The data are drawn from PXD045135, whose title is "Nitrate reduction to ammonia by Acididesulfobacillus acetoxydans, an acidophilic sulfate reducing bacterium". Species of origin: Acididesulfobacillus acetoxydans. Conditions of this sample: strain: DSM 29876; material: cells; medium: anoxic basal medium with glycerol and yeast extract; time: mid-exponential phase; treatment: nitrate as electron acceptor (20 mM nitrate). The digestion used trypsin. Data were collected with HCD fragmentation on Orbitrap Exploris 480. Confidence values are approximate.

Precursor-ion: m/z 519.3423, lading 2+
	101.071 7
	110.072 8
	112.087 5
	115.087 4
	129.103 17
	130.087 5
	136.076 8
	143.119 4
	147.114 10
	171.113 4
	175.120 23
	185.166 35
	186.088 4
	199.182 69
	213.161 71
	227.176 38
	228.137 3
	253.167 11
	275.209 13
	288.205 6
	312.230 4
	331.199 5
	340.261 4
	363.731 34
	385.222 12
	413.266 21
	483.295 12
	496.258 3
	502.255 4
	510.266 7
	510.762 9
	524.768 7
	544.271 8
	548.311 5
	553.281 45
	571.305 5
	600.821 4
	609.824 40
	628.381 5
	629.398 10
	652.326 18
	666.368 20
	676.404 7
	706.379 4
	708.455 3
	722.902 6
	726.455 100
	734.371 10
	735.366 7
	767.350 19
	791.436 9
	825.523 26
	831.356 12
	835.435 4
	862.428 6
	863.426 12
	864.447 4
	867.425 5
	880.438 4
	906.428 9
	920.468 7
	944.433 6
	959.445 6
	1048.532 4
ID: LVVPGKLSPK [near certain, 98%]
Formula: C49H88N12O12
Calculated monoisotopic mass: 1036.6645 Da
Intensity explained: 39%
Bonds covered: 5 of 9
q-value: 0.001
Source protein: Dihydroorotase (pyrC, A0A8S0W549)
Position in protein: 346-355
Organism: Acididesulfobacillus acetoxydans
Measured neutral mass: 1036.670 Da
Fragment annotation:
	101.071 7 (none)
	110.072 8 (none)
	112.087 5 (none)
	115.087 4 (none)
	129.103 17 (y1-H2O+)
	130.087 5 (y1-NH3+)
	136.076 8 (none)
	143.119 4 (none)
	147.114 10 (y1+)
	171.113 4 (none)
	175.120 23 (none)
	185.166 35 (a2+)
	186.088 4 (none)
	199.182 69 (none)
	213.161 71 (b2+)
	227.176 38 (none)
	228.137 3 (none)
	253.167 11 (none)
	275.209 13 (none)
	288.205 6 (none)
	312.230 4 (b3+)
	331.199 5 (y3+)
	340.261 4 (none)
	363.731 34 (y7++)
	385.222 12 (none)
	413.266 21 (y8++)
	483.295 12 (int PGKLS)
	496.258 3 (none)
	502.255 4 (none)
	510.266 7 (none)
	510.762 9 (none)
	524.768 7 (none)
	544.271 8 (none)
	548.311 5 (none)
	553.281 45 (none)
	571.305 5 (none)
	600.821 4 (none)
	609.824 40 (none)
	628.381 5 (none)
	629.398 10 (y6+)
	652.326 18 (none)
	666.368 20 (none)
	676.404 7 (none)
	706.379 4 (none)
	708.455 3 (none)
	722.902 6 (none)
	726.455 100 (y7+)
	734.371 10 (none)
	735.366 7 (none)
	767.350 19 (none)
	791.436 9 (none)
	825.523 26 (y8+)
	831.356 12 (none)
	835.435 4 (none)
	862.428 6 (none)
	863.426 12 (none)
	864.447 4 (none)
	867.425 5 (none)
	880.438 4 (none)
	906.428 9 (none)
	920.468 7 (none)
	944.433 6 (none)
	959.445 6 (none)
	1048.532 4 (none)
Likely interfering peptide: LLIIGGAEDKTGDKK (3+, m/z 519.97): b2+ 227.18, y2+ 275.21, b3+ 340.26, y6+ 676.40, y8+ 920.47, y10+ 1048.53